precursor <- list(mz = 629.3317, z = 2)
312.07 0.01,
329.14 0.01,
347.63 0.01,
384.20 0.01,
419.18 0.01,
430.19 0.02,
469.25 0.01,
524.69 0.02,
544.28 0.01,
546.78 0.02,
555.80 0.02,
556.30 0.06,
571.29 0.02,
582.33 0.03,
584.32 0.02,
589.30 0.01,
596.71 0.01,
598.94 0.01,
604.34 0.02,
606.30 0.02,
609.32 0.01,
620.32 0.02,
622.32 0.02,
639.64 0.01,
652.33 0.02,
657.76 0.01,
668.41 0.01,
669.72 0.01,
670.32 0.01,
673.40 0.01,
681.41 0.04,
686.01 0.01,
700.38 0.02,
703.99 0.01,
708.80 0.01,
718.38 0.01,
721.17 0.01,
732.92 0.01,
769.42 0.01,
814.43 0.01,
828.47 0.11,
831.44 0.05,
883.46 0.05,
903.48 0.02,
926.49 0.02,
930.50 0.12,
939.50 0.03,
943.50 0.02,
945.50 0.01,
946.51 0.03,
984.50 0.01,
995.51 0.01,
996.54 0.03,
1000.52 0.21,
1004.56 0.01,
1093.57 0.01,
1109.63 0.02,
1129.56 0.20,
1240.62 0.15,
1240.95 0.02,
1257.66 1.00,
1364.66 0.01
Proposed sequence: KEGDFVLRFF, 99%
Modifications: none | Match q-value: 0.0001 | Protein match: Calpain-1 catalytic subunit (CAPN1, P07384) | Position in protein: 505-514 | Organism: Homo sapiens | Order not fixed by the main ion series: none
Ion assignments:
y3 469.25
y4 582.33
y5 681.41
y6 828.47
y7 943.50
y8 1000.52
y9 1129.56
b4 430.19
b8 945.50
b9^2+ 546.78
y7-NH3 926.49
precursor-H2O^2+ 620.32
precursor 1257.66
GDFV internal 419.18
Probably co-isolated: DFLNVKNVYF [z=2] - y2 329.14, b5 589.30, y6 769.42, b7 831.44, y7 883.46, b8 930.50, y8 996.54, b9 1093.57

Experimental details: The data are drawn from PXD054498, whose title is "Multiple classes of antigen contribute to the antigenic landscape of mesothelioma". This sample is of Homo sapiens origin. Experimental condition: material: pleural effusion cells; clinical group: epithelioid malignant pleural mesothelioma; extract: HLA class I peptides (W6/32 immunoprecipitation). Sample preparation did not include digestion with a protease. The spectra were recorded on Bruker Daltonics timsTOF series.